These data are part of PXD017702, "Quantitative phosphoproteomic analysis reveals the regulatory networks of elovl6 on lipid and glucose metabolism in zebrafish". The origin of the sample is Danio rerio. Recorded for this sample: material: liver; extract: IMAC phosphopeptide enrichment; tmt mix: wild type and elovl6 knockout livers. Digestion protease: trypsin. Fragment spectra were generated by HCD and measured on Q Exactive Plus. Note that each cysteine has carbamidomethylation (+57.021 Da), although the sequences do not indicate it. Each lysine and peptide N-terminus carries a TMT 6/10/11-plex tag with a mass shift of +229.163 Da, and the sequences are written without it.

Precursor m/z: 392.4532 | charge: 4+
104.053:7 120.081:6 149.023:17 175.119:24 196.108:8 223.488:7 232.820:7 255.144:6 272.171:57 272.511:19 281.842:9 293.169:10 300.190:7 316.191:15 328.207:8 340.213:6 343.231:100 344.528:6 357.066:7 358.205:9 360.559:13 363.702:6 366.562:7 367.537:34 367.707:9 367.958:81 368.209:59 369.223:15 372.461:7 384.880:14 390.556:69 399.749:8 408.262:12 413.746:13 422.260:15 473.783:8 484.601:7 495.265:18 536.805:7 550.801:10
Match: RRPGFMGS(ph)PPR (confidence 99%)
PTMs: phosphorylation on S8; Formula: C62[13C]4H109N21[15N]O18PS; Mass error: -1.0 ppm; Intensity explained: 45%; Backbone bonds with an ion: 6 of 10; Species: Danio rerio
Interpreted peaks: {"imm(M)": 104.053, "imm(F)": 120.081, "y1": 175.119, "b4+++": 232.820, "y2-NH3": 255.144, "y2": 272.171, "b5+++": 281.842, "b4-NH3++": 340.213, "b7+++": 344.528, "precursor-H3PO4++++": 367.958, "precursor-H3PO4++++ isotope": 368.209, "y3": 369.223, "b5-NH3++": 413.746, "b5++": 422.260, "y5-H3PO4": 495.265, "b8-H3PO4++": 550.801}